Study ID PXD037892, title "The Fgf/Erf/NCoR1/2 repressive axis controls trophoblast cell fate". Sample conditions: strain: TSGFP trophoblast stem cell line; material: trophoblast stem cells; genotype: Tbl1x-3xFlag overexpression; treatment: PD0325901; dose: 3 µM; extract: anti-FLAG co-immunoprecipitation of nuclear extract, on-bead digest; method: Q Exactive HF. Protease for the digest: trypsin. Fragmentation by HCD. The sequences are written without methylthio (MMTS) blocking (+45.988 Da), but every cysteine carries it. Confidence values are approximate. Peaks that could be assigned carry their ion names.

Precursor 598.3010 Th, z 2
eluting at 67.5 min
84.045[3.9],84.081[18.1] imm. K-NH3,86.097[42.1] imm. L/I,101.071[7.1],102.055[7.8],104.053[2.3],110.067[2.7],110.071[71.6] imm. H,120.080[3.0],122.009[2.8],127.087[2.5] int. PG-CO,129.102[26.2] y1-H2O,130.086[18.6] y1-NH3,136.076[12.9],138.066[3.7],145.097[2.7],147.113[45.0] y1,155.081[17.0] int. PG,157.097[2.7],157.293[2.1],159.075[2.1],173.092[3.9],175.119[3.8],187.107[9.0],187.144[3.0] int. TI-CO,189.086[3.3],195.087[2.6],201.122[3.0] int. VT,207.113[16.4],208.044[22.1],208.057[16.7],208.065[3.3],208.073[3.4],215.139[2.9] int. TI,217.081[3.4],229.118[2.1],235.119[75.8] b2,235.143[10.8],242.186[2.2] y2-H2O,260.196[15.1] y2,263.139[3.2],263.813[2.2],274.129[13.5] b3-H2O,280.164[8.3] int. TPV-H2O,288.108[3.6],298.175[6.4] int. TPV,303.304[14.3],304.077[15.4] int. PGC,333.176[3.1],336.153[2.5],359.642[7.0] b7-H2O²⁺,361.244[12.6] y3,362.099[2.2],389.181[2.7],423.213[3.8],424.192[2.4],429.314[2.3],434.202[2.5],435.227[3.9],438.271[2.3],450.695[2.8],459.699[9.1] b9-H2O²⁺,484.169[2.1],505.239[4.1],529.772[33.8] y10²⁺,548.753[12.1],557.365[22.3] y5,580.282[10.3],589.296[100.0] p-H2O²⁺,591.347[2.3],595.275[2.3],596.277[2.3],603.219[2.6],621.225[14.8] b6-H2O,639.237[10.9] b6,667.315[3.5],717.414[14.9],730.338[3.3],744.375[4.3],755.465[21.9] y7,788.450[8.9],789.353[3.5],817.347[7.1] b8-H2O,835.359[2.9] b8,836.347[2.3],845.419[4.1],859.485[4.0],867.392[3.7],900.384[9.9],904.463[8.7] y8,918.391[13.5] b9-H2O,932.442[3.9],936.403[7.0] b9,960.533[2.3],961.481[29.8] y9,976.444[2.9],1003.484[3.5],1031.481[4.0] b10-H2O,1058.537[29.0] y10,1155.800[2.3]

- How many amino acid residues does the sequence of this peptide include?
  It has 11 residues.

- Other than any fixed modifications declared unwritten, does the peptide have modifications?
  Nope.

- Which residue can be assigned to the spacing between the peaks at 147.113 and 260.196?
  With a residue mass of 113.084, leucine or isoleucine (L/I) matches the gap of 113.083.

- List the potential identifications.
  #1 HPGCPTPVTIK	very strong, 99%